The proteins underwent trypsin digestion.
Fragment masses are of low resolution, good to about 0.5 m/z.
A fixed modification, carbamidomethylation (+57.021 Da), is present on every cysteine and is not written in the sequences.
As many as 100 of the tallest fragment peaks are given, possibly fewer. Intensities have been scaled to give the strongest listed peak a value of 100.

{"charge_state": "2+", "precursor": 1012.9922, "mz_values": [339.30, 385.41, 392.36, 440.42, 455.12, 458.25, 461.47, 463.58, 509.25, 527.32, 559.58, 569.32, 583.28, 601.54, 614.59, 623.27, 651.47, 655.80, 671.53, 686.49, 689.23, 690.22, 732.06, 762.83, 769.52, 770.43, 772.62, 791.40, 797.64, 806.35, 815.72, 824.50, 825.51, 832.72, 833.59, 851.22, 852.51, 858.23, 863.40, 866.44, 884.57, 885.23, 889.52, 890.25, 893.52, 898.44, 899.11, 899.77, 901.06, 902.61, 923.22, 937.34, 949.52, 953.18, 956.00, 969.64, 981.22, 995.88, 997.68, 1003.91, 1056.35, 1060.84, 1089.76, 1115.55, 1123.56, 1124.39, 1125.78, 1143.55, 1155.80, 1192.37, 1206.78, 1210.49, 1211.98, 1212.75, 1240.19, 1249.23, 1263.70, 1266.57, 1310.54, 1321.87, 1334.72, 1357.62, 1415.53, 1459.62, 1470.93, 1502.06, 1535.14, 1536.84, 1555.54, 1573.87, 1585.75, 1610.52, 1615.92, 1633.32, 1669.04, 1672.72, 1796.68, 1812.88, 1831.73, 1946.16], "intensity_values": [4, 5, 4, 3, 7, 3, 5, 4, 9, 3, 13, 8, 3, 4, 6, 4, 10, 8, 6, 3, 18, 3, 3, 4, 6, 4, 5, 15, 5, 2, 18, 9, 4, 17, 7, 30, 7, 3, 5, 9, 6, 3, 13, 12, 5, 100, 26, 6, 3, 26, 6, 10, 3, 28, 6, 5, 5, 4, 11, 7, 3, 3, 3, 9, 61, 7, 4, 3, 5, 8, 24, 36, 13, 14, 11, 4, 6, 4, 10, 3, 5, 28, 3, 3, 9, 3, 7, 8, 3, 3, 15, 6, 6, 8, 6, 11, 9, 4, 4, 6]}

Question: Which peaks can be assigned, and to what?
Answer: 392.36 [y4], 806.35 [y8], 969.64 [y9], 1123.56 [y11], 1210.49 [y12], 1357.62 [y13], 1470.93 [y14], 1585.75 [y15], 898.44 [y17^2], 440.42 [b4], 815.72 [b7], 902.61 [b8], 1334.72 [b12], 889.52 [y17-H2O^2], 651.47 [b6-NH3], 884.57 [b8-H2O], 1615.92 [b15-H2O], 527.32 [a5], 1124.39 [y11+i]

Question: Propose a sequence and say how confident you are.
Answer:
  TQPIDLFSPGYDEVASGTK - very high

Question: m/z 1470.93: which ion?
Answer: The ion y14 accounts for m/z 1470.93: the last 14 residues (LFSPGYDEVASGTK), charge 1+.